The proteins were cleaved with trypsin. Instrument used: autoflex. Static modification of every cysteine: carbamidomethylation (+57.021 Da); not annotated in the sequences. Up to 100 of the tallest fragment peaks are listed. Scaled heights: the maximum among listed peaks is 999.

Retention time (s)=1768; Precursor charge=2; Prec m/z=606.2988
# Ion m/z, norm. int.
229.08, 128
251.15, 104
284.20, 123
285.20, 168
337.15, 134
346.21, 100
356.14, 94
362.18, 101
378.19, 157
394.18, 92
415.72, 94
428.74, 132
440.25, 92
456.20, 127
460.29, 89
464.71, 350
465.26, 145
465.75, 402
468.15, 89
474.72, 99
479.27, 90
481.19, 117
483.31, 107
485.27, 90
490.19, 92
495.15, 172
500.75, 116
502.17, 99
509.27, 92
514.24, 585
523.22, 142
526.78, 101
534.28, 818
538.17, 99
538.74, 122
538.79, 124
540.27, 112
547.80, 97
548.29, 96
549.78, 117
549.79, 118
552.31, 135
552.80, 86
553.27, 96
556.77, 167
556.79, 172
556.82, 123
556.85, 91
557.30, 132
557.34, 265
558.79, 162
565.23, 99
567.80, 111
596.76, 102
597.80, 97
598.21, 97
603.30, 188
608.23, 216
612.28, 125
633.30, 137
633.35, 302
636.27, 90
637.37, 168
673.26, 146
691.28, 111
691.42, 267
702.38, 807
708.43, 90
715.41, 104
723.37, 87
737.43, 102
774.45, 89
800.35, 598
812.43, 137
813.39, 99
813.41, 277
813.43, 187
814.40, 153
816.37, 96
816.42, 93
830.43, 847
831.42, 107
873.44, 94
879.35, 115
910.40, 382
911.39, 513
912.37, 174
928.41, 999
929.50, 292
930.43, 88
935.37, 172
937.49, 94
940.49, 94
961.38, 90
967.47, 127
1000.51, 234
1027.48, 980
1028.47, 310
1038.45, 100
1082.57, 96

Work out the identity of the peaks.
928.41 y9; 1027.48 y10; 830.43 y9-H3PO4; 534.28 y6; 702.38 y8-H3PO4; 800.35 y8; 514.24 y10^2; 911.39 y9-NH3; 910.40 y9-H2O; 464.71 y9^2; 633.35 y7; 929.50 y10-H3PO4; 637.37 b7-H3PO4; 378.19 y4; 465.26 y10-H3PO4^2; 557.30 p-H3PO4^2; 456.20 y9-NH3^2; 284.20 b3; 597.80 p-NH3^2; 415.72 y9-H3PO4^2

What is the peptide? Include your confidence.
AIVQS(+79.97)VGVSSGK (confidence 99%)